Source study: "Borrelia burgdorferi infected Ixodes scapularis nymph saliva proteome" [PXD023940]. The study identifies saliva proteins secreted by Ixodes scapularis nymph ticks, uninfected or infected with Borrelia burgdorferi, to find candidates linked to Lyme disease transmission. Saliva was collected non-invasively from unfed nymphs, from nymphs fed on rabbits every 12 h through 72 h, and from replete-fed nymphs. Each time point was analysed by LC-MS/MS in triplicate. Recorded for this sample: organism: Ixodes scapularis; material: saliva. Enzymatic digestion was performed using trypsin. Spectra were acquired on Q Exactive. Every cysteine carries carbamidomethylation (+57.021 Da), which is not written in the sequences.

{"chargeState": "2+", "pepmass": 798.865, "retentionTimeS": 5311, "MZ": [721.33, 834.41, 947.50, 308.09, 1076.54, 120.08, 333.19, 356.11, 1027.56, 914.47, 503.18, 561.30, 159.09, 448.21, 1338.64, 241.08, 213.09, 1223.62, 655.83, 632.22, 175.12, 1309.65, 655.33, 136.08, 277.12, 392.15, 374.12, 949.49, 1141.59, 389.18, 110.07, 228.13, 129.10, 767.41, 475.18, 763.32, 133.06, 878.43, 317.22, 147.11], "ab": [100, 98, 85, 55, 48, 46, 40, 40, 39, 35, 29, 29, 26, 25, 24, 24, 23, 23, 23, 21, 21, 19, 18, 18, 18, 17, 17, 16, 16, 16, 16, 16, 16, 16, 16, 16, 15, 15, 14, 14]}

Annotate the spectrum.
721.33 y(6)+ | 834.41 y(7)+ | 947.50 y(8)+ | 1076.54 y(9)+ | 120.08 F immonium | 333.19 y(3)+ | 356.11 b(3)-H2O+ | 503.18 b(4)-H2O+ | 561.30 y(5)+ | 448.21 y(4)+ | 1338.64 y(11)+ | 241.08 b(2)-H2O+ | 1223.62 y(10)+ | 632.22 b(5)-H2O+ | 175.12 y(1)+ | 277.12 FE internal | 392.15 EDF internal | 374.12 b(3)+ | 763.32 b(6)+

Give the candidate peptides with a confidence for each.
EEDFELLCLDGTR
Match confidence: 99%
Other possibilities: none in contention

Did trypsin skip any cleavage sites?
Missed sites: 0.